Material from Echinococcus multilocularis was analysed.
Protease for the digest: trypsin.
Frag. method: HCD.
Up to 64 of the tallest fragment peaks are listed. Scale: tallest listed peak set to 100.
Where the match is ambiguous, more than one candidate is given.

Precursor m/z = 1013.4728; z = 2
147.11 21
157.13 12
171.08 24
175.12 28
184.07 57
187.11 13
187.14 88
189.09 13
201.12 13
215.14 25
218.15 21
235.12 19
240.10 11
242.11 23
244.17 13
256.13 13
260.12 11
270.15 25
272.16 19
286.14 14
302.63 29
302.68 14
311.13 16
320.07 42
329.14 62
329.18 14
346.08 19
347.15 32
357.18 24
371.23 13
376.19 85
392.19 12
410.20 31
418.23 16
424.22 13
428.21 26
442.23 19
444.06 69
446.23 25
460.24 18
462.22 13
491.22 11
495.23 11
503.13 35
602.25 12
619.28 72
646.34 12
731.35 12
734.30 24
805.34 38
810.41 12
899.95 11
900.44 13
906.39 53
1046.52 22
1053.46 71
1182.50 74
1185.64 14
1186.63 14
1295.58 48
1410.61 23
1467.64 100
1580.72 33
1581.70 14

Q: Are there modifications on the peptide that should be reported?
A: The answer is no.

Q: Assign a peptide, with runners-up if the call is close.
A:
  VSTSAIGDIEFTADQDGSGR, probability 99%

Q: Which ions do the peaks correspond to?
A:
| m/z | ion |
|---|---|
| 171.08 | ST-H2O internal |
| 175.12 | y1 |
| 187.11 | b2 |
| 189.09 | ST internal |
| 242.11 | TSA-H2O internal |
| 260.12 | TSA internal |
| 270.15 | b3-H2O |
| 272.16 | SAI internal |
| 286.14 | IGD internal |
| 329.18 | SAIG internal |
| 357.18 | b4-H2O |
| 376.19 | y4 |
| 428.21 | b5-H2O |
| 446.23 | b5 |
| 491.22 | y5 |
| 602.25 | y6-NH3 |
| 619.28 | y6 |
| 734.30 | y7 |
| 805.34 | y8 |
| 906.39 | y9 |
| 1053.46 | y10 |
| 1182.50 | y11 |
| 1295.58 | y12 |
| 1410.61 | y13 |
| 1467.64 | y14 |
| 1580.72 | y15 |

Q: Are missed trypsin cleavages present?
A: There are none.

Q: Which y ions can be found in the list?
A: y1, y4, y5, y6, y7, y8, y9, y10, y11, y12, y13, y14 and y15.

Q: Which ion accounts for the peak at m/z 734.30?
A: Peak at m/z 734.30, assigned y7: the last 7 residues (DQDGSGR), charge 1+.

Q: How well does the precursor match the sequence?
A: Calculated m/z: 1013.4716; error: +1.2 ppm.